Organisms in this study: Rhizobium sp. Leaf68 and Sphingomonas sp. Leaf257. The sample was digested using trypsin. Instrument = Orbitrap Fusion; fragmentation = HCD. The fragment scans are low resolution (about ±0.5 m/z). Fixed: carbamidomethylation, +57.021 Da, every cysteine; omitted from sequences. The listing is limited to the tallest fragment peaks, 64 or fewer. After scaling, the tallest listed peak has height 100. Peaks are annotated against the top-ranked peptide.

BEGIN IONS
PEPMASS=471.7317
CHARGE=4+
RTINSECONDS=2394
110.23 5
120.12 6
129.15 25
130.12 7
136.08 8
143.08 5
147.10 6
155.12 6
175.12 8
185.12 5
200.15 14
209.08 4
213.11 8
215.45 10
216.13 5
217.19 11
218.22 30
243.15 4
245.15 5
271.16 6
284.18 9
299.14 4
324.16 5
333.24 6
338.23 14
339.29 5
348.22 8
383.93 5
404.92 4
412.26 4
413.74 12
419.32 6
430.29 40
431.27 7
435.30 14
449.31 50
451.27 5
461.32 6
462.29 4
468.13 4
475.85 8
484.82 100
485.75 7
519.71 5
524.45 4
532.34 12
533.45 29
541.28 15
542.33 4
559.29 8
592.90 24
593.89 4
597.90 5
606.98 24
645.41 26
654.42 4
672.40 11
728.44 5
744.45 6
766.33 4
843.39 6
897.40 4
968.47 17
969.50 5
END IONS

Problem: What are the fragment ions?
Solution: [(147.10, "y(1) +K"), (218.22, "y(2) +A"), (333.24, "y(3) +D"), (430.29, "y(4) +P"), (559.29, "y(5) +E"), (672.40, "y(6) +L"), (413.74, "b(8)²⁺"), (897.40, "b(9) +A"), (449.31, "b(9)²⁺"), (968.47, "b(10) +A"), (484.82, "b(10)²⁺"), (533.45, "b(11)²⁺ +P"), (606.98, "b(12)²⁺ +F"), (129.15, "y(1)-H2O"), (200.15, "y(2)-H2O"), (412.26, "y(4)-H2O"), (541.28, "y(5)-H2O"), (592.90, "y(12)-H2O²⁺"), (185.12, "b(2)-H2O"), (175.12, "a(2)"), (120.12, "Imm-F"), (431.27, "y(4) iso1")]

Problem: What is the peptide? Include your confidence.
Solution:
  MAADRHSGAAPFLEPDAK (confidence 0.99)

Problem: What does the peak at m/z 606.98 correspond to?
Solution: m/z 606.98 = b(12)²⁺; the first 12 residues (MAADRHSGAAPF), charge 2+.

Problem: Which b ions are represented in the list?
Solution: b8, b9, b10, b11 and b12.

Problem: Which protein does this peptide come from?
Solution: S-adenosylmethionine synthase (metK, A0ABU5LQD6, Sphingomonas sanguinis), residues 159 to 176 (shared; other genes: 2).

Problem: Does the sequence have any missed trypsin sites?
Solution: The enzyme failed to cut after R5, giving a count of 1.